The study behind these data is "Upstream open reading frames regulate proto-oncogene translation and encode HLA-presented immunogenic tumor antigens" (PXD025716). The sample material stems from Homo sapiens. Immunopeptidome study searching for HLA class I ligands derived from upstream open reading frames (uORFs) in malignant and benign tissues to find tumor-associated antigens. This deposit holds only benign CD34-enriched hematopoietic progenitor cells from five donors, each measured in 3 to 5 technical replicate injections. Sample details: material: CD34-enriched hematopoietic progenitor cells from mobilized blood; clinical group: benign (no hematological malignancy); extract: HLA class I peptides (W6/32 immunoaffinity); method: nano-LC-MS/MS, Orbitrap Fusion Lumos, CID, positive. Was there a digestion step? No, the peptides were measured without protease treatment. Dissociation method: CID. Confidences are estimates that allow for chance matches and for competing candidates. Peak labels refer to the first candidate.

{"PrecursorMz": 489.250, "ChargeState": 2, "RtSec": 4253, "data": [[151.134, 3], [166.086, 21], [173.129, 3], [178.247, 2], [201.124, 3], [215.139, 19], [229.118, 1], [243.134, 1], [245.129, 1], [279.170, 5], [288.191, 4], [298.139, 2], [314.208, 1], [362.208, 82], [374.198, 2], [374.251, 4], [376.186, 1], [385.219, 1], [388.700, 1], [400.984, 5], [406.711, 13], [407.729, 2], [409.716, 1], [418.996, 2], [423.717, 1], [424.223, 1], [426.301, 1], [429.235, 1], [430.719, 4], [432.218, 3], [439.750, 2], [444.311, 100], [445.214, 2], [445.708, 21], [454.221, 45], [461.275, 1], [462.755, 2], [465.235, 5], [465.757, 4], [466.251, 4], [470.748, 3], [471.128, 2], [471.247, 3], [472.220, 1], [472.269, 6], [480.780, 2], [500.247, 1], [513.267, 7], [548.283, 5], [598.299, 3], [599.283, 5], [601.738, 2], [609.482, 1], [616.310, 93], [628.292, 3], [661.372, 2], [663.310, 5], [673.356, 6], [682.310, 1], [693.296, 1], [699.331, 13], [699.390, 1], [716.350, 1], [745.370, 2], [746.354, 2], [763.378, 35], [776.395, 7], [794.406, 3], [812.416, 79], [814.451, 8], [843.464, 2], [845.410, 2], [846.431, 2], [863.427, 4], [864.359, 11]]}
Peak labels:
166.086 y1
279.170 y2
465.235 y4
513.267 b5
628.292 b6
699.331 b7
812.416 b8
682.310 b7-NH3
794.406 b8-H2O
Suggested sequence: VQGDIDAIF
Certainty: 90%
Monoisotopic mass: 976.4866 Da; Explained intensity: 19%; Bond coverage: 4 of 8; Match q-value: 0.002; Protein's organism: Homo sapiens; Residues the ladder does not order: V1-I5